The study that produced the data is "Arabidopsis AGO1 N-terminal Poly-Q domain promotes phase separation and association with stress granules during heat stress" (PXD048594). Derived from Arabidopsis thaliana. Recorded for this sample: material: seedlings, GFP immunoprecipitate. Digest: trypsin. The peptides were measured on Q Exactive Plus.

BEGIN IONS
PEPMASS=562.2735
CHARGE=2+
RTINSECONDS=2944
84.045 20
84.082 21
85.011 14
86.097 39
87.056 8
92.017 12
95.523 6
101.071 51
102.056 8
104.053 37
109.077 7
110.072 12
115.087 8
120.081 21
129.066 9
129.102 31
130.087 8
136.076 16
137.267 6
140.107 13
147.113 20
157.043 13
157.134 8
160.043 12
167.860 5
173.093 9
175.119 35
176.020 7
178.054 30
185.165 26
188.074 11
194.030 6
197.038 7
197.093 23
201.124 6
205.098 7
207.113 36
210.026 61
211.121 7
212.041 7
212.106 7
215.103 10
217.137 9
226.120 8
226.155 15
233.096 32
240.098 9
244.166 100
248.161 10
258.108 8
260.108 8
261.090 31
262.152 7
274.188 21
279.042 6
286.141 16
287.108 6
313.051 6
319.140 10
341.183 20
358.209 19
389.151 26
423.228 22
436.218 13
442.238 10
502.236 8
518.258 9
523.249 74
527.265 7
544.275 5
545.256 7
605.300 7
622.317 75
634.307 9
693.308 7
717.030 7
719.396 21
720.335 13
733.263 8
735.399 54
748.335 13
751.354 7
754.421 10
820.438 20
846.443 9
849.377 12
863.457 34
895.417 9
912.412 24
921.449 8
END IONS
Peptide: MEQLVSSSSR [secure]
Chemical formula: C44H78N14O18S
Calculated mass: 1122.5339 Da
Precursor mass error: -1.3 ppm
Bonds covered: 7 of 9
Precursor neutral mass: 1122.532 Da
Order taken from the database: M1-E2
Peak assignments:
  175.119 y1
  262.152 y2
  436.218 y4
  523.249 y5
  622.317 y6
  735.399 y7
  863.457 y8
  261.090 b2
  389.151 b3
  502.236 b4
  605.300 y6-NH3
  846.443 y8-NH3
  423.228 y8-H2O++
  233.096 a2
  84.045 E-H2O immonium
  86.097 L/I immonium
  101.071 Q immonium
  102.056 E immonium
  104.053 M immonium
Probable second peptide in the scan: ARVYDDEVR (2+, m/z 561.78): y2 274.188, y4 518.258, b6 720.335, b7 849.377, y7 895.417